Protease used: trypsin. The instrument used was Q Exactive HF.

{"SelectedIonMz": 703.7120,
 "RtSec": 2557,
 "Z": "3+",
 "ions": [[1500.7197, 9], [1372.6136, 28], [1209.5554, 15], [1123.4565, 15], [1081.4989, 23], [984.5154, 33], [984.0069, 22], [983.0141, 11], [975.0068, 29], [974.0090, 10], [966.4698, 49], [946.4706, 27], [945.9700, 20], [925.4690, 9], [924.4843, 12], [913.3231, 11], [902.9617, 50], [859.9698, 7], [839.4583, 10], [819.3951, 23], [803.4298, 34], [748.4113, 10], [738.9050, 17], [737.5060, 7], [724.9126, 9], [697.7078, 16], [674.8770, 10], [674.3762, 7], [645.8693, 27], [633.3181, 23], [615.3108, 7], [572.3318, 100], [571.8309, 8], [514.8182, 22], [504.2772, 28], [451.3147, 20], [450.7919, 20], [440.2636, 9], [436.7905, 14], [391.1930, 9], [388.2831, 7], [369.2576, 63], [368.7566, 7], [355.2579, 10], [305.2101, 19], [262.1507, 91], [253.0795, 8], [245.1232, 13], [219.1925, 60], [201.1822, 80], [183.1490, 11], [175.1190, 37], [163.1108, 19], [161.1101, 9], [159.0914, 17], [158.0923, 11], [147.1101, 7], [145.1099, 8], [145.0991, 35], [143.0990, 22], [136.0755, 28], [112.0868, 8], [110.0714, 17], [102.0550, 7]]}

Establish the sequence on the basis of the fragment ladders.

The precursor at m/z 703.7120, charge 3+, has a neutral mass of 2108.114 Da.

From a start of water plus a proton (19.018), the y ions read from the C-terminal end:
y1 175.1190: +156.1012 = R
y2 262.1507: +87.0317 = S
y3 391.1930: +129.0423 = E
y4 504.2772: +113.0842 = L/I
y5 633.3181: +129.0409 = E
y6 819.3951: +186.0770 = W
y7 966.4698: +147.0747 = F
y8 1081.4989: +115.0291 = D
y9 1209.5554: +128.0565 = Q
y10 1372.6136: +163.0582 = Y
Spacing between the final y ion and MH+: 736.51 = K(+304.21) with the terminal +304.21

The matching sequence is [iTRAQ8plex]-K[iTRAQ8plex]YQDFWEIESR, which has a calculated mass of 2108.115 Da. The ladders do not distinguish L from I.

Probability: 99%
Fragment ions:
102.0550 imm E
112.0868 imm R-NH3
136.0755 imm Y
158.0923 y1-NH3
159.0914 imm W
175.1190 y1
245.1232 y2-NH3
262.1507 y2
305.2101 intact tag
369.2576 b1²⁺
391.1930 y3
450.7919 b2²⁺
504.2772 y4
514.8182 b3²⁺
572.3318 b4²⁺
615.3108 y5-H2O
633.3181 y5
645.8693 b5²⁺
697.7078 prec-H2O³⁺
737.5060 b1
738.9050 b6²⁺
803.4298 b7²⁺
819.3951 y6
859.9698 b8²⁺
924.4843 b9²⁺
966.4698 y7
1081.4989 y8
1209.5554 y9
1372.6136 y10